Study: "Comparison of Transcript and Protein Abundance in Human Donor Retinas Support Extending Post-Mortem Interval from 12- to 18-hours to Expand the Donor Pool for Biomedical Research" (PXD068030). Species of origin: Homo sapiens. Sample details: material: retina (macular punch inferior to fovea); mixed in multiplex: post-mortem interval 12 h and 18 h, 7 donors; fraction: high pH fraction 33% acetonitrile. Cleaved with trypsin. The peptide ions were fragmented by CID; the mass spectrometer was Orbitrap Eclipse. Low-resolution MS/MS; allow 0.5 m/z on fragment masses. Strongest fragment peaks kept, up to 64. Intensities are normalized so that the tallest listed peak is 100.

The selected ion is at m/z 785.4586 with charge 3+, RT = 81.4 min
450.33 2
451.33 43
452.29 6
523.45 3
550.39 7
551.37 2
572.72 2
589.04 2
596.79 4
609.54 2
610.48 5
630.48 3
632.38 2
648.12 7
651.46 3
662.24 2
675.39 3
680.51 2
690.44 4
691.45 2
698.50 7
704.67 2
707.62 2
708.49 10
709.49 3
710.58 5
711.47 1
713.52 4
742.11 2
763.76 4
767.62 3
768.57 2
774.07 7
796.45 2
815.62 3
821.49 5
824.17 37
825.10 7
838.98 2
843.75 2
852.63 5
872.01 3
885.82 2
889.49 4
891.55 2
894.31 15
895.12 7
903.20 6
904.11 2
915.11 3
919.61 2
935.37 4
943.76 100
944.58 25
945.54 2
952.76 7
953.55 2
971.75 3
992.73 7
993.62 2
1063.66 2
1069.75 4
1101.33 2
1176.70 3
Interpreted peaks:
451.33,y1 +K[TMTpro]
550.39,y2 +V
651.46,y3 +T
708.49,y4 +G
821.49,y5 +L
891.55,b5
992.73,b6 +T
1063.66,b7 +A
1176.70,b8 +L
824.17,b12++
690.44,y4-H2O
894.31,b14-H2O++
943.76,b15-H2O++
452.29,y1 isotope
551.37,y2 isotope
691.45,y4-H2O isotope
709.49,y4 isotope
993.62,b6 isotope
Leading candidate: [TMTpro]-LTMQITALNENLGTVK[TMTpro] (99%)
PTMs: a TMTpro tag on the N-terminus and a TMTpro tag on K16
Calculated mass: 2353.3536 Da
Error: +0.2 ppm
Share of listed intensity explained: 59%
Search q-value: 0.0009
Organism: Homo sapiens
Precursor neutral mass: 2353.354 Da
Order taken from the database: L1-I5, N9-N11